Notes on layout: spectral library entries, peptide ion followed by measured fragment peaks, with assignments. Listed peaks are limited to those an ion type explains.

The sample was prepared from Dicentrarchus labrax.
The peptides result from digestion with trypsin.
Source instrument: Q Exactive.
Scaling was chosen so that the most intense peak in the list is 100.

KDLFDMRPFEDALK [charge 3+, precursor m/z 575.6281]
1221.594 [4] y(10)
819.429 [10] y(7)
798.890 [26] y(13)²⁺
741.370 [23] y(12)²⁺
733.342 [5] b(12)²⁺
697.824 [17] b(11)²⁺
689.314 [7] b(11)-NH3²⁺
688.819 [5] b(11)-H2O²⁺
684.834 [8] y(11)²⁺
640.314 [4] b(10)²⁺
619.308 [19] b(5)
602.283 [6] b(5)-NH3
560.235 [5] internal-PFEDA
553.787 [40] y(9)²⁺
489.198 [6] internal-PFED
446.261 [4] y(4)
376.186 [3] internal-DLF
357.214 [4] b(3)
340.187 [6] b(3)-NH3
339.203 [5] b(3)-H2O
331.234 [20] y(3)
260.197 [13] y(2)
244.129 [12] b(2)
227.103 [16] b(2)-NH3
226.119 [14] b(2)-H2O
147.113 [67] y(1)
130.086 [57] y(1)-NH3
129.102 [100] y(1)-H2O
120.081 [59] immonium F
Confidence in the match: almost certain

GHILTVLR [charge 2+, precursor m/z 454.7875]
714.487 [24] y(6)
601.403 [30] y(5)
488.319 [9] y(4)
308.172 [19] b(3)
290.161 [5] b(3)-H2O
271.176 [7] y(2)-NH3
213.159 [4] internal-VL
195.088 [82] b(2)
185.165 [12] internal-VL-CO
175.119 [42] y(1)
167.093 [25] a(2)
158.092 [4] y(1)-NH3
112.087 [4] immonium R-NH3
110.072 [23] immonium H
86.097 [100] immonium L/I
74.061 [4] immonium T
72.081 [22] immonium V
Confidence in the match: almost certain

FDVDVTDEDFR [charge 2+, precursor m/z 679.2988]
1095.490 [11] y(9)
996.425 [33] y(8)
881.397 [28] y(7)
782.330 [50] y(6)
681.283 [18] y(5)
566.256 [23] y(4)
477.197 [14] b(4)
362.170 [11] b(3)
330.129 [7] internal-DVD
322.187 [47] y(2)
305.161 [4] y(2)-NH3
263.102 [47] b(2)
235.107 [31] a(2)
217.082 [3] internal-TD
215.103 [14] internal-DV
201.123 [8] internal-VT
187.107 [18] internal-DV-CO
183.112 [5] internal-VT-H2O
175.119 [21] y(1)
173.128 [8] internal-VT-CO
158.092 [6] y(1)-NH3
120.081 [100] immonium F
102.055 [13] immonium E
Confidence in the match: almost certain

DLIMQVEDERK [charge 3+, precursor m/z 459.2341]
1034.489 [3] y(8)
903.453 [14] y(7)
886.431 [5] y(7)-NH3
885.441 [3] y(7)-H2O
775.396 [33] y(6)
676.327 [21] y(5)
658.313 [3] y(5)-H2O
574.290 [6] y(9)²⁺
547.284 [10] y(4)
517.752 [7] y(8)²⁺
452.230 [3] y(7)²⁺
443.717 [10] y(7)-NH3²⁺
443.224 [7] y(7)-H2O²⁺
432.257 [20] y(3)
388.200 [3] y(6)²⁺
373.191 [7] internal-IMQ
342.202 [4] b(3)
303.214 [6] y(2)
229.118 [17] b(2)
211.107 [2] b(2)-H2O
201.123 [100] a(2)
147.113 [3] y(1)
130.087 [3] y(1)-NH3
129.102 [10] y(1)-H2O
112.087 [2] immonium R-NH3
104.053 [20] immonium M
102.055 [4] immonium E
101.071 [11] immonium Q
Confidence in the match: almost certain

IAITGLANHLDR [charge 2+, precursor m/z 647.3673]
1109.596 [18] y(10)
996.524 [79] y(9)
895.472 [70] y(8)
838.454 [25] y(7)
725.367 [43] y(6)
654.330 [14] y(5)
540.288 [21] y(4)
498.765 [25] y(9)²⁺
448.242 [13] y(8)²⁺
343.198 [18] internal-AITG
215.139 [13] internal-IT
187.144 [14] internal-IT-CO
186.088 [15] internal-AN
185.128 [100] b(2)
175.119 [35] y(1)
157.134 [48] a(2)
Confidence in the match: almost certain